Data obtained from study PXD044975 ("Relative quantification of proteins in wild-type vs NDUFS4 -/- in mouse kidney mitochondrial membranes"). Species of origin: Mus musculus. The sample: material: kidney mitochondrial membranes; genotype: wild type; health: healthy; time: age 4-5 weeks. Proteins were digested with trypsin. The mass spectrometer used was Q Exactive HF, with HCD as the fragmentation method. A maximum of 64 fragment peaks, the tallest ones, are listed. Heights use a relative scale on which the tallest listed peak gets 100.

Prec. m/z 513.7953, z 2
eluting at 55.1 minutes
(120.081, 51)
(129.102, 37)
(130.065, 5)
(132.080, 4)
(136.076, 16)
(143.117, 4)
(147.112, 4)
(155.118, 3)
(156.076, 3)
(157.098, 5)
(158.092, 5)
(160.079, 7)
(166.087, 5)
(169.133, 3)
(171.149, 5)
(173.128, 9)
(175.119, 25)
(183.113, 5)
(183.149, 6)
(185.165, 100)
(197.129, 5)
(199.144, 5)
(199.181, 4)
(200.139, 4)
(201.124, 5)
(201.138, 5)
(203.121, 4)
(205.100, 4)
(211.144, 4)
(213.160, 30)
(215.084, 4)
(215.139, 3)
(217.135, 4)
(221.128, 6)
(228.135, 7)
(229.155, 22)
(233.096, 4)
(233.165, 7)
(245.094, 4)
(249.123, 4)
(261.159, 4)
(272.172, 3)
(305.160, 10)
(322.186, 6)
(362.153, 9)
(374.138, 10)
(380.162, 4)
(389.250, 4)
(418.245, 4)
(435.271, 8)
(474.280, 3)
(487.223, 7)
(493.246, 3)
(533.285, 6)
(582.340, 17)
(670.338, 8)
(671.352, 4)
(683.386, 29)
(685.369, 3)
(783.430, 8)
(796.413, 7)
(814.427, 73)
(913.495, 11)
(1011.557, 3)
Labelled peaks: 185.165 a2 | 814.427 y6 | 120.081 imm(F) | 213.160 b2 | 683.386 y5 | 175.119 y1 | 582.340 y4 | 913.495 y7 | 305.160 y2-NH3 | 362.153 internal MTF-H2O | 435.271 y3 | 796.413 y6-H2O | 233.165 internal FL-CO | 322.186 y2 | 221.128 internal TF-CO | 158.092 y1-NH3 | 233.096 internal MT | 380.162 internal MTF | 215.084 internal MT-H2O | 205.100 internal MT-CO | 249.123 internal TF | 261.159 internal FL | 418.245 y3-NH3 | 493.246 internal MTFL
Match: LVMTFLFR
Est. probability: 0.99
Also possible: none
Mods: none; Chemical formula: C50H79N11O10S; Organism: Mus musculus; Observed mass: 1025.576 Da; Termini: one end was not made by the enzyme